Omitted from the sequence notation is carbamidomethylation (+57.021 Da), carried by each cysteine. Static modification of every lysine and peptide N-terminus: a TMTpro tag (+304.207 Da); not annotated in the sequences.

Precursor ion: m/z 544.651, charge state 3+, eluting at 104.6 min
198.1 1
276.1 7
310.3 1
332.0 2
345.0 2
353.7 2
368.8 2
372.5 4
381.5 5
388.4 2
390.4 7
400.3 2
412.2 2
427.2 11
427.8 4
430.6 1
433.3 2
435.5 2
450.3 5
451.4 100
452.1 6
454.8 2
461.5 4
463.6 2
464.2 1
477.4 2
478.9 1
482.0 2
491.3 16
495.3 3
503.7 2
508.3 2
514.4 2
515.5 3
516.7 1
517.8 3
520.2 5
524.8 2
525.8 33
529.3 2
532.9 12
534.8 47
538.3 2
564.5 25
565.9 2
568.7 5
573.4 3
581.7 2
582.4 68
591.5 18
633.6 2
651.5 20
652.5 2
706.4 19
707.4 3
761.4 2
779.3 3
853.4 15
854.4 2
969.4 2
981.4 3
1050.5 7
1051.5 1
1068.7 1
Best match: QSWFQSLK (99%)
Chemical formula: C64[13C]14H120N14[15N]4O19
Calculated mass: 1630.9328 Da
Explained intensity: 76%
Source protein: Protein FAM185A (FAM185A, Q8N0U4)
Residues: 382-389
Identified fragments:
451.4 → y(1)
582.4 → b(7)-H2O++
534.8 → b(6)++
525.8 → b(6)-H2O++
564.5 → y(2)
651.5 → y(3)
706.4 → b(3)
591.5 → b(7)++ or y(7)-H2O++
491.3 → b(5)++
853.4 → b(4)
427.2 → b(4)++
390.4 → y(4)++
1050.5 → b(6)-H2O
520.2 → b(2)
981.4 → b(5)
707.4 → b(3) 13C
854.4 → b(4) 13C
652.5 → y(3) 13C
1051.5 → b(6)-H2O 13C

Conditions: The material is from Homo sapiens. HEK293T lysate mixed with EGTA, CaCl2, MgCl2 or both, heated 42-62 °C, soluble fraction collected; reduced, alkylated, SP3 cleanup, LysC/trypsin digestion, TMTpro labelling, fractionation; Orbitrap Eclipse LC-MS/MS. The sample: strain: HEK293T; material: cell lysate, soluble fraction after heating; treatment: thermal gradient 42-62 °C (PISA); fraction: 3. Enzyme used for proteolysis: trypsin. Note that the data were acquired on Orbitrap Eclipse with CID fragmentation. Fragment m/z values are accurate only to about 0.5.